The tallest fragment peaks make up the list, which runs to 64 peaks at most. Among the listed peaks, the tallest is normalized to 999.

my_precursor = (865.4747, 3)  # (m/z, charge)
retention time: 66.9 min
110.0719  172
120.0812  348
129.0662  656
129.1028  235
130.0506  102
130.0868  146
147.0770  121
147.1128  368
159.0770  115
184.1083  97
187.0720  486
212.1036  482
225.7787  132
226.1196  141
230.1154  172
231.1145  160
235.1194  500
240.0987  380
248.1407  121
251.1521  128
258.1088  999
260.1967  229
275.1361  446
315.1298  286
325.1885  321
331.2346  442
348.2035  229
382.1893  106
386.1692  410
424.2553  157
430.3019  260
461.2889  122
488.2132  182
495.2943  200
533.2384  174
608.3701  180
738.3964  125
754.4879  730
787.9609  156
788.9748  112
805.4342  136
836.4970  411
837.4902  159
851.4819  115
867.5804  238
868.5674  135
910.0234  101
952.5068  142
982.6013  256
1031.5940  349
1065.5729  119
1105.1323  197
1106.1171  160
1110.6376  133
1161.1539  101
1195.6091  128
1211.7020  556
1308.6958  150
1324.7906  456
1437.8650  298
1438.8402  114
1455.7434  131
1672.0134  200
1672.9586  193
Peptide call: AGEQFGSVFPHLITQDLPNLVAIK
Match confidence: high, 99%
Molecular formula: C120H188N30O34; Mass error: +4.6 ppm; Share of listed intensity explained: 76%; Bond coverage: 18 of 23; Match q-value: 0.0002
Marked peaks:
258.1088,b3
754.4879,y7
129.0662,b2
1211.7020,y11
235.1194,PH internal
187.0720,GE internal
212.1036,PN internal
1324.7906,y12
331.2346,y3
836.4970,y15^2
386.1692,b4
240.0987,b3-H2O
147.1128,y1
1031.5940,y19^2
120.0812,Imm-F
325.1885,LPN internal
1437.8650,y13
315.1298,GEQ internal
430.3019,y4
982.6013,y9
867.5804,y8
129.1028,y1-H2O
260.1967,y2
348.2035,PHL internal
495.2943,PNLVA internal
1105.1323,y20^2
533.2384,b5
110.0719,Imm-H
230.1154,a3
424.2553,PNLV internal
787.9609,y14^2
130.0868,y1-NH3
1110.6376,y10
251.1521,HL internal
461.2889,PHLI internal
159.0770,GE-CO internal
382.1893,FPH internal
910.0234,y16^2
184.1083,PN-CO internal

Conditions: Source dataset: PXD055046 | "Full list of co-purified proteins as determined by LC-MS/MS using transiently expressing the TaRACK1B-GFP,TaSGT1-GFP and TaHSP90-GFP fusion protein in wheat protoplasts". The analysed material came from Triticum aestivum. Sample details: material: protoplasts; genotype: transient expression of TaSGT1-GFP; treatment: bait TaSGT1-GFP; time: 16 h after transfection; extract: immunoprecipitation eluate. Digestion enzyme: trypsin. Spectra were acquired by HCD fragmentation.